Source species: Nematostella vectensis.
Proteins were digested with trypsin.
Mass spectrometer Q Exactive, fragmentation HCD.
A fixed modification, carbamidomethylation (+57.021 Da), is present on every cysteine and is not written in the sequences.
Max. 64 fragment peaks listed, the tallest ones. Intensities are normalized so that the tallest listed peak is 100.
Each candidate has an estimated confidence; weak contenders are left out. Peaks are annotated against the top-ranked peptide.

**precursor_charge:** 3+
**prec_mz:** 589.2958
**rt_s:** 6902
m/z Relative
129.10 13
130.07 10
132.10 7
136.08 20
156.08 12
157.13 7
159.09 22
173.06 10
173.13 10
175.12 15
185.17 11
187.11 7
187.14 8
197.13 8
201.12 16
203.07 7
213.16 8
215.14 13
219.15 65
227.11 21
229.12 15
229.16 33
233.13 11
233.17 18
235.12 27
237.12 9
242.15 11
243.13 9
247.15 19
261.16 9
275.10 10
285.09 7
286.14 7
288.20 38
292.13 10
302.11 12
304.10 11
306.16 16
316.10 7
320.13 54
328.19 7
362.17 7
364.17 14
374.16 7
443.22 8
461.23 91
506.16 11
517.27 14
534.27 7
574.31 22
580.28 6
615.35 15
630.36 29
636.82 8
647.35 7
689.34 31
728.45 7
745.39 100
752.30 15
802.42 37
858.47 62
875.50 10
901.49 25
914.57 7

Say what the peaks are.
156.08 -> y1 | 219.15 -> a2 | 227.11 -> y2 | 247.15 -> b2 | 286.14 -> int. GDI | 304.10 -> int. MGD | 306.16 -> int. PHA | 328.19 -> int. DIV | 362.17 -> b3 | 364.17 -> y3 | 443.22 -> y4-H2O | 461.23 -> y4 | 574.31 -> y5 | 689.34 -> y6 | 752.30 -> b7 | 802.42 -> y7 | 901.49 -> y8

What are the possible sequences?
VFDSMGDIVLDIPHAH [99%]

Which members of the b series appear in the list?
b2, b3 and b7.

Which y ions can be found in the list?
y1, y2, y3, y4, y5, y6, y7 and y8.

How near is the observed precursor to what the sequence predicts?
Since the calculated m/z is 589.2908, the error works out to +8.5 ppm.